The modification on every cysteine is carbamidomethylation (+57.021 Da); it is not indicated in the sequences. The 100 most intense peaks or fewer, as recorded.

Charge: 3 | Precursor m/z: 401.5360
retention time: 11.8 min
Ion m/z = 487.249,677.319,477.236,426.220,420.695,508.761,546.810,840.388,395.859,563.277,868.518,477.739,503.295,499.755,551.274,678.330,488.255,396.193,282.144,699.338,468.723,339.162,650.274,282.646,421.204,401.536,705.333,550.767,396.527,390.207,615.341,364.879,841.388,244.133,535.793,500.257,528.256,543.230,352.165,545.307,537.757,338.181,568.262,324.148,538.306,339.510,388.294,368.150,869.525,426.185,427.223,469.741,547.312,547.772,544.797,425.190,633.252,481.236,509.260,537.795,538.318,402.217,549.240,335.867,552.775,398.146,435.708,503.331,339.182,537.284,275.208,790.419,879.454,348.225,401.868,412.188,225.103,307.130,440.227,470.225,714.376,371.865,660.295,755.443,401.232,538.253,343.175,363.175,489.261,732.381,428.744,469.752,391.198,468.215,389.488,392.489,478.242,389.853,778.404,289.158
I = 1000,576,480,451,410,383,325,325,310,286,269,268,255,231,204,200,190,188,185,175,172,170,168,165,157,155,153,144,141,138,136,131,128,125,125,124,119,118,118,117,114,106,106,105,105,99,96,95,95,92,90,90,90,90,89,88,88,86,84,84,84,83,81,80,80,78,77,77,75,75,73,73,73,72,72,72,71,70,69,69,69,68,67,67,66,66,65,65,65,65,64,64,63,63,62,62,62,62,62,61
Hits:
  TFIYNHHNR via the M+1 peak, probability 90%
Molecular formula: C54H76N18O14
Calculated monoisotopic mass: 1200.5788 Da
Matched intensity: 32%
Backbone bonds with an ion: 7 of 8
Measured neutral mass: 1201.586 Da (M+1 peak)
Order not fixed by the main ion series: N8-R9
What each peak is: y4^2 = 282.144 | y4^2 isotope = 282.646 | y2 = 289.158 | y5^2 = 339.162 | internal IYN = 391.198 | y6-17^2 = 412.188 | y6^2 = 420.695 | y3 = 426.220 | y3 isotope = 427.223 | y7-17^2 = 468.723 | y7^2 = 477.236 | y7^2 isotope = 477.739 | y7^2 2nd isotope = 478.242 | internal IYNH = 528.256 | y8^2 = 550.767 | y8^2 isotope = 551.274 | y4 = 563.277 | y5-17 = 660.295 | y5 = 677.319 | y6 = 840.388 | y6 isotope = 841.388
Probable second peptide in the scan: WHTYKPNEK/3 at m/z 401.54, with b3 = 425.190 | y4 = 487.249 | y5 = 615.341 | y6 = 778.404 | y7 = 879.454

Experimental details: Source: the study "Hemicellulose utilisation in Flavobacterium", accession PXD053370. Sample source (organism): Flavobacterium sp. F52. Experimental condition: strain: DSM2064 (UW101); material: whole cells; medium: minimal A medium with xyloglucan. The proteins had been digested by trypsin. Which instrument? Orbitrap Fusion.